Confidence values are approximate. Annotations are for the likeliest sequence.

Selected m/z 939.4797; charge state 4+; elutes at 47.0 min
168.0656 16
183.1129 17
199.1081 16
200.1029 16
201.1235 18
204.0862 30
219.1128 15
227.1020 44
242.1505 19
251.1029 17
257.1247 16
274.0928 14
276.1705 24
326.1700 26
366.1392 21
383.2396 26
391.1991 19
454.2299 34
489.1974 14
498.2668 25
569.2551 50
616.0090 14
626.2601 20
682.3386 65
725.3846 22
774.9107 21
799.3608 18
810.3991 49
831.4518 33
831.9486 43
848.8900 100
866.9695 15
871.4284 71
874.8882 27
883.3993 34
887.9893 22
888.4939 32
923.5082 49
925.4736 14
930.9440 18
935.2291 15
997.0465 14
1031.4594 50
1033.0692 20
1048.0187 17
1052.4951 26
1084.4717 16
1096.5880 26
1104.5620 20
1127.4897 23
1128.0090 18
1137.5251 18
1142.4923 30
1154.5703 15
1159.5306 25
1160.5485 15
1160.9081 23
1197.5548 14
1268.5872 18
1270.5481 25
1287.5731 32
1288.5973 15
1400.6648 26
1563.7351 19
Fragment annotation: 276.17 is b2, 383.24 is y3, 391.20 is b3, 489.20 is int. PFED, 498.27 is y4, 569.26 is b9^2, 616.01 is b16^3, 626.26 is int. PFEDH, 725.38 is b12^2, 774.91 is b13^2, 831.45 is b14^2, 831.95 is b14^2+i, 871.43 is y7, 887.99 is b15^2, 888.49 is b15^2+i, 923.51 is b16^2, 935.23 is parent-NH3^4, 997.05 is b17^2, 1031.46 is y8, 1096.59 is b19^2, 1137.53 is b9, 1142.49 is y9-NH3, 1159.53 is y9, 1270.55 is y10-NH3, 1287.57 is y10, 1400.66 is y11, 1563.74 is y12
Putative peptide: FKDLGEE(cam)NFKALVLIAFAQYLQQC(cam)PFEDHVK
Match probability: 0.30
Also possible: FKDLGE(cam)ENFKALVLIAFAQYLQQC(cam)PFEDHVK (confidence 0.30); FKDLGEENFK(cam)ALVLIAFAQYLQQC(cam)PFEDHVK (confidence 0.10); something unlisted (confidence 0.30)
The fragments leave the site open.
Neutral mass: 3753.890 Da

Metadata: Sample details: material: plasma. Digestion of the proteins employed trypsin. Fragmented using HCD.